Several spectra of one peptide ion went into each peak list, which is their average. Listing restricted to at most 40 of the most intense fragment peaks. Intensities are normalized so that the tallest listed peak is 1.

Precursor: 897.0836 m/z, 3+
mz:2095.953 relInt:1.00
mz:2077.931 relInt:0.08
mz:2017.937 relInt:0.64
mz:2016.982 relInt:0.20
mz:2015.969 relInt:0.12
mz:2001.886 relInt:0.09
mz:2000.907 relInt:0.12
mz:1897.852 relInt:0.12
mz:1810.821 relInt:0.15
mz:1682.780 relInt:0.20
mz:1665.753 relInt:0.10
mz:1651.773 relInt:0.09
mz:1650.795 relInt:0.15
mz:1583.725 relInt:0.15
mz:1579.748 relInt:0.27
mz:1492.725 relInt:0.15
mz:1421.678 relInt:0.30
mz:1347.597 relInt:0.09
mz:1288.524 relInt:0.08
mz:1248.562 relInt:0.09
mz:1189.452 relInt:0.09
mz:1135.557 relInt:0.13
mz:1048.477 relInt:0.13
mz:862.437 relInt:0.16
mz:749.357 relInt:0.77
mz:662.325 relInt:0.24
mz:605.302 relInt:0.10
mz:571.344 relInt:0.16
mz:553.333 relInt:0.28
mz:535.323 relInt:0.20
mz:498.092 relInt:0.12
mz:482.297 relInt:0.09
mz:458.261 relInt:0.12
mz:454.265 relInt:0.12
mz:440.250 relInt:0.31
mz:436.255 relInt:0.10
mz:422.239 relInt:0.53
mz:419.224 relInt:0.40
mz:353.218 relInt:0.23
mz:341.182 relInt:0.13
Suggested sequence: VASISLPTSC[Carbamidomethyl]ASAGT[Phospho]QCLISGWGNTK
Reliability: 0.65
Other contenders: VASISLPTSC[Carbamidomethyl]AS[Phospho]AGTQCLISGWGNTK (prob. 0.10); VASISLPTS[Phospho]C[Carbamidomethyl]ASAGTQCLISGWGNTK (prob. 0.05); VASISLPT[Phospho]SC[Carbamidomethyl]ASAGTQCLISGWGNTK (prob. 0.05)
Interpreted peaks for the first candidate: y7 at 749.357, y4 at 419.224, b5-H2O at 440.250, b6-H2O at 553.333, y6 at 662.325, b4-H2O at 353.218, b6 at 571.344, y8 at 862.437, b5 at 458.261, y5 at 605.302

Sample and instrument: Sample source (organism): Escherichia coli. Precursor fragmentation: HCD.